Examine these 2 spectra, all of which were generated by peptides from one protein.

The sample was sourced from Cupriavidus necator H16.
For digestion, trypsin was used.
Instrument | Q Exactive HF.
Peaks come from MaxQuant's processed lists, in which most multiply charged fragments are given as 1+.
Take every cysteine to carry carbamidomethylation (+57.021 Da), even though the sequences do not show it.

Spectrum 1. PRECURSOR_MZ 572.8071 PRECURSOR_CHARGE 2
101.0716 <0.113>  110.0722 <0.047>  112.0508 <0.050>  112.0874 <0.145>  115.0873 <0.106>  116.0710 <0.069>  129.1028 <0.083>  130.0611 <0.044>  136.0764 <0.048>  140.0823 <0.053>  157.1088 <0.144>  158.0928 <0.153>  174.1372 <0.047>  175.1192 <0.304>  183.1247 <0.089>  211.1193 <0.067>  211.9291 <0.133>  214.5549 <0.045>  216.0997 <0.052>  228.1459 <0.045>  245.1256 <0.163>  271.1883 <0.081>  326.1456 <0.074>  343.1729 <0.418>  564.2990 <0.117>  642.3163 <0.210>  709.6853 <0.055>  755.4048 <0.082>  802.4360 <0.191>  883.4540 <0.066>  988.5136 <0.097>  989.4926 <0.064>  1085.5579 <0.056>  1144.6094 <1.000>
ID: RADVEALQSR
ID confidence: 0.99
Peak identities:
y1 +R	175.1192
y7	802.4360
y9 +AD	988.5136
b2 +RA	228.1459
b3 +D	343.1729
b6 +VEA	642.3163
b7 +L	755.4048
b8 +Q	883.4540
y1-H2O	157.1088
y1-NH3	158.0928
y2-NH3	245.1256
b2-NH3	211.1193
b3-NH3	326.1456
precursor-NH3++	564.2990
precursor	1144.6094
int(QS)	216.0997
immonium Q	101.0716
immonium R-NH3	112.0874

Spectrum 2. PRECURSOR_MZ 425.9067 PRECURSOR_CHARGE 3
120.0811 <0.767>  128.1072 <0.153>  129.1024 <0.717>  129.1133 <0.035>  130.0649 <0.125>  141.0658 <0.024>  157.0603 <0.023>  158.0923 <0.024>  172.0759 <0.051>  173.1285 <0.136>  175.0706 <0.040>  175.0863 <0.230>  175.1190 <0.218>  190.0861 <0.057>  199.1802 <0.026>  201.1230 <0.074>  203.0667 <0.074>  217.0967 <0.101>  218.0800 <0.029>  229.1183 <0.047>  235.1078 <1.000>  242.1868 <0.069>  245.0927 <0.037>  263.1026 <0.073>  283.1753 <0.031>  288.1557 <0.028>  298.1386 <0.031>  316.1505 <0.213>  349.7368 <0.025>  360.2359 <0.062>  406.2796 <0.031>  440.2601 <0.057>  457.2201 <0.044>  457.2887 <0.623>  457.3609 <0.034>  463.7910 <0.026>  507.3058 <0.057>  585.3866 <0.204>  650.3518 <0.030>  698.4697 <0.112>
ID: DFSDLLKPGKR
ID confidence: 0.99
Peak identities:
y1 +R	175.1190
y3 +GK	360.2359
y4 +P	457.2887
y5 +K	585.3866
y6 +L	698.4697
y6++	349.7368
y7++ +L	406.2796
y8++ +D	463.7910
y9++ +S	507.3058
b2 +DF	263.1026
y1-NH3	158.0923
y4-NH3	440.2601
b2-H2O	245.0927
a2	235.1078
int(SD-CO)	175.0706
int(DL-CO)	201.1230
int(SD)	203.0667
int(DL)	229.1183
int(LK)	242.1868
int(KPG)	283.1753
int(SDL-H2O)	298.1386
int(SDL)	316.1505
immonium F	120.0811
immonium R	129.1133

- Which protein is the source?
  Flp pilus assembly protein CpaB (cpaB3, Q0KCZ7).

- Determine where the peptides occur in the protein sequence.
  RADVEALQSR (117-126), DFSDLLKPGKR (127-137).

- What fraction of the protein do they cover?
  6% of the sequence (21 out of 343 residues).